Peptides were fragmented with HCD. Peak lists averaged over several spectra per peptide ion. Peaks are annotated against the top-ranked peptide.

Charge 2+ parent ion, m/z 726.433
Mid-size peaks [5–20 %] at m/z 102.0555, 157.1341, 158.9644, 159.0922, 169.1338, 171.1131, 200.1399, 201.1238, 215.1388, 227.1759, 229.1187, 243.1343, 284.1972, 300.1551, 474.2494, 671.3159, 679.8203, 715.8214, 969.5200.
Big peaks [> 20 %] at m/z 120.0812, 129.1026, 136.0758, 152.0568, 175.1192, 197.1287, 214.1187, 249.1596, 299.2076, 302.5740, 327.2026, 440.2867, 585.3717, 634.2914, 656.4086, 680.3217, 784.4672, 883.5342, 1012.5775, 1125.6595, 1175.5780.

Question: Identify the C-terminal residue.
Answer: R = arginine.

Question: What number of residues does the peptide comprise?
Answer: It has 13 residues.

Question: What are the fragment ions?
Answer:
m/z 102.0555: immonium E
m/z 129.1026: a1
m/z 171.1131: GL internal
m/z 175.1192: y1
m/z 201.1238: LS internal
m/z 214.1187: b2
m/z 215.1388: IE-CO internal
m/z 227.1759: LI internal
m/z 229.1187: EV internal
m/z 243.1343: IE internal
m/z 284.1972: GLI internal
m/z 299.2076: a3
m/z 327.2026: b3
m/z 440.2867: b4
m/z 585.3717: y5
m/z 656.4086: y6
m/z 784.4672: y7
m/z 883.5342: y8
m/z 1012.5775: y9
m/z 1125.6595: y10

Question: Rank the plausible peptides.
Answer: {"(carb)-LGLIEVQAPILSR": "almost certain, 99%"}

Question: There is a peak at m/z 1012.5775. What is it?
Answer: The peak at m/z 1012.5775 is y9: the last 9 residues (EVQAPILSR), charge 1+.

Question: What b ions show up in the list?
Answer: b2, b3 and b4.

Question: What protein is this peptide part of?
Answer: Aspartate--ammonia ligase (asnA, P00963), residues 27 to 39.

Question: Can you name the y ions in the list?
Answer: y1, y5, y6, y7, y8, y9 and y10.